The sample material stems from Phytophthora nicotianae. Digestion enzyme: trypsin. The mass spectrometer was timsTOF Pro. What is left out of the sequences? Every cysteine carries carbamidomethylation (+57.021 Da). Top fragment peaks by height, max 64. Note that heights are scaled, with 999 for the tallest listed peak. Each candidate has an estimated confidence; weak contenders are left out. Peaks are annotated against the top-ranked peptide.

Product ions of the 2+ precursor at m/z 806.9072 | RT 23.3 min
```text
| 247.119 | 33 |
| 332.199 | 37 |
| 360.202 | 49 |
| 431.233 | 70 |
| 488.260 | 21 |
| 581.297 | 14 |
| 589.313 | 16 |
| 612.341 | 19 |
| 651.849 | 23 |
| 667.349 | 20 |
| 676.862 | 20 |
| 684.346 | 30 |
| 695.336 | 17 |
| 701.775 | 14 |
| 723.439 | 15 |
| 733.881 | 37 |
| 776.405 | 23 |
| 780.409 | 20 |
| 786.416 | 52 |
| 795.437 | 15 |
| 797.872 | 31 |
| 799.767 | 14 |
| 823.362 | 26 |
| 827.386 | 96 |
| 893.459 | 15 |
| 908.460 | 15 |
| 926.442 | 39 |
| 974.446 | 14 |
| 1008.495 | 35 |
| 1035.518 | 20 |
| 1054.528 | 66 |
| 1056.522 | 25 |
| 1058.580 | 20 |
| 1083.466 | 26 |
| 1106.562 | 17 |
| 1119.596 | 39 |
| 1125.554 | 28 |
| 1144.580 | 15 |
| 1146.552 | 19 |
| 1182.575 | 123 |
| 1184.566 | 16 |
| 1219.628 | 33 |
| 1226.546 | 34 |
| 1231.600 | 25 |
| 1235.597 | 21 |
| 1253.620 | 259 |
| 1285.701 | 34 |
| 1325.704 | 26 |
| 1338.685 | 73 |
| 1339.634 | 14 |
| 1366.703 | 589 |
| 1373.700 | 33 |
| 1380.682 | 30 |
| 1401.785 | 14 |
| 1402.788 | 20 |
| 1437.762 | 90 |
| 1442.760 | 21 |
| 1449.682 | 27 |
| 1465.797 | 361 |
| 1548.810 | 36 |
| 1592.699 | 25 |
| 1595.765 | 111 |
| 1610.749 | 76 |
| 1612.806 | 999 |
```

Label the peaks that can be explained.
1612.806 is precursor, 1366.703 is b14, 1465.797 is y15, 1253.620 is y13, 1182.575 is y12, 827.386 is y7, 1338.685 is a14, 431.233 is b4, 1054.528 is y10, 786.416 is b9, 360.202 is b3, 926.442 is y8, 332.199 is a3, 1125.554 is b12, 488.260 is b5, 1235.597 is b13-H2O, 695.336 is y6-NH3, 908.460 is y8-H2O

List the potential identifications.
M(ox)VIAGAGAVDHSQLVE, probability 99%

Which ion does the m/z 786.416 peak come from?
What appears at m/z 786.416 is b9, namely the first 9 residues (MVIAGAGAV), charge 1+.

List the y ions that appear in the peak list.
y7, y8, y10, y12, y13 and y15.